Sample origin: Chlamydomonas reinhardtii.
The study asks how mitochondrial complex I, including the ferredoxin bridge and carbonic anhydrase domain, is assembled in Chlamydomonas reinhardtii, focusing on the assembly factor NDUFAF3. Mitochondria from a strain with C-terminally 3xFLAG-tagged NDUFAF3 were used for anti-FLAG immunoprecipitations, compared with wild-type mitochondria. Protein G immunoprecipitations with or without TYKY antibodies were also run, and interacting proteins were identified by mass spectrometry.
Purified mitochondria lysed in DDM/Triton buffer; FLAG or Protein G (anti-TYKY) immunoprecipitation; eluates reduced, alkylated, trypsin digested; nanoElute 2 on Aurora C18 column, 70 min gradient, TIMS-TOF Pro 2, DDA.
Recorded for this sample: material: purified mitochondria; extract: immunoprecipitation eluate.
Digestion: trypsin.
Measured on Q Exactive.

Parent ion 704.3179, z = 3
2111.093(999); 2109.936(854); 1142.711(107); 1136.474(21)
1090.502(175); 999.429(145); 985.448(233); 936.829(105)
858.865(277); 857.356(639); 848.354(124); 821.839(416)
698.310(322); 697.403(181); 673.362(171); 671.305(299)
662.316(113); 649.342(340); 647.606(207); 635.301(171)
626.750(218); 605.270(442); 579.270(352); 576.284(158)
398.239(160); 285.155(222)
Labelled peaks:
285.155 GQV internal
398.239 b4+
579.270 y5+
698.310 parent-H2O+++
821.839 y14++
848.354 y15-H2O++
857.356 y15++
999.429 y18++
1090.502 b10+
1136.474 y10+
Likeliest peptide: LGQVALDYDDSHAM[Oxidation]SSETR - 0.90
Mods: oxidation on M14 | Chemical formula: C86H135N25O35S | Error: +2.2 ppm | Neutral mass: 2109.932 Da | Residues the ladder does not order: G2-V4, L6-D9, S11-M14, S15-R19